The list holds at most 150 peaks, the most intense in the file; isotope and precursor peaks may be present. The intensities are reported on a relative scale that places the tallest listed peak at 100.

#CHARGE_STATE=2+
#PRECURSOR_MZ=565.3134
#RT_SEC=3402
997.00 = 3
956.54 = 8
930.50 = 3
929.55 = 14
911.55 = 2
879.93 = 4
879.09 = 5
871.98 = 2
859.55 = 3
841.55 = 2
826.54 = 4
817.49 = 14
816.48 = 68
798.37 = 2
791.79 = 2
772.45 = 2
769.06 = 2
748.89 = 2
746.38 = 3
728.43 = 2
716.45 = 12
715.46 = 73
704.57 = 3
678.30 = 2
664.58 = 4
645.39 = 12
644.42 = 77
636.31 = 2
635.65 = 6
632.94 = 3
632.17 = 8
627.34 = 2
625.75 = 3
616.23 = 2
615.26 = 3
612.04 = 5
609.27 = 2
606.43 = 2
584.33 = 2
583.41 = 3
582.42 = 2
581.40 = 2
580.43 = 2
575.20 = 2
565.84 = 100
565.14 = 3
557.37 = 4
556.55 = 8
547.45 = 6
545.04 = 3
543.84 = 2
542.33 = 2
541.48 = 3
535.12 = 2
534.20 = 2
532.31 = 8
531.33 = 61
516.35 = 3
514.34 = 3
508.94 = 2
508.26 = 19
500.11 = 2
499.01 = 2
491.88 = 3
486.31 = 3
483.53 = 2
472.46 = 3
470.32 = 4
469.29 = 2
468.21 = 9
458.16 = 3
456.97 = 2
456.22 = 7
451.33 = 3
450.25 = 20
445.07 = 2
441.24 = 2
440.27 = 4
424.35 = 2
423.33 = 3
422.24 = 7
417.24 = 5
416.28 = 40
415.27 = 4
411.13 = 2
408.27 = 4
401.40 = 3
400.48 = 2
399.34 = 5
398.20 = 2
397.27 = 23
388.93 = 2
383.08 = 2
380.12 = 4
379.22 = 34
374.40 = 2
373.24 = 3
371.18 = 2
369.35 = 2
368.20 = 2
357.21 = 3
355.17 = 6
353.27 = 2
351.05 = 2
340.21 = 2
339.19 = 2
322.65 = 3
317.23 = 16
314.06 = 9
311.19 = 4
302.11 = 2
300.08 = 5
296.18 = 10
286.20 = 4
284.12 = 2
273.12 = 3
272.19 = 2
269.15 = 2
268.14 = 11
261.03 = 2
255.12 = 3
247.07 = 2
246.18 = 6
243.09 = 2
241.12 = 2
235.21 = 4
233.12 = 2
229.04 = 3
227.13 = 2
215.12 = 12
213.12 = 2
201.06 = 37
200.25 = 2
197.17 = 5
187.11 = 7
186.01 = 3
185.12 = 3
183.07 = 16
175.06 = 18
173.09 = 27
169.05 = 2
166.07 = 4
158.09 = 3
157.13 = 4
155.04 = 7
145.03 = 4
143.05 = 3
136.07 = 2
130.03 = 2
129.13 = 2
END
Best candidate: EALTALDVAAR (firm, 99%)
Modifications: none
Monoisotopic mass: 1128.6139 Da
Explained intensity: 53%
Backbone bonds with an ion: 9 of 10
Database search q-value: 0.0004
Observed mass: 1128.612 Da
Order not fixed by the main ion series: E1-A2
Ions assigned: y(1)-H2O at 157.13, a(2) at 173.09, y(1) at 175.06, b(2)-H2O at 183.07, b(2) at 201.06, y(2) at 246.18, a(3) at 286.20, b(3)-H2O at 296.18, b(3) at 314.06, y(3) at 317.23, b(4)-H2O at 397.27, b(4)-H2O iso1 at 398.20, b(4) at 415.27, y(4) at 416.28, y(4) iso1 at 417.24, b(5)-H2O at 468.21, b(5)-H2O iso1 at 469.29, b(5) at 486.31, y(5) at 531.33, y(5) iso1 at 532.31, prec-H2O^2 at 556.55, y(6) at 644.42, y(6) iso1 at 645.39, y(7) at 715.46, y(7) iso1 at 716.45, y(8) at 816.48, y(8) iso1 at 817.49, y(9)-H2O at 911.55, y(9) at 929.55, y(9) iso1 at 930.50

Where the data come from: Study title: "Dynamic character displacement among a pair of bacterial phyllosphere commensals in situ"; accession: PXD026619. Species listed for the study: Rhizobium sp. Leaf68 and Sphingomonas sp. Leaf257. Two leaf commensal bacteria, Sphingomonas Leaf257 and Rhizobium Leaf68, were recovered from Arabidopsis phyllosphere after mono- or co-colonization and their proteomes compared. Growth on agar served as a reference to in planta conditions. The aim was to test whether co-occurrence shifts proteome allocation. Digested with trypsin. Spectra were recorded on Orbitrap Fusion using HCD fragmentation. Low-resolution MS/MS; allow 0.5 m/z on fragment masses.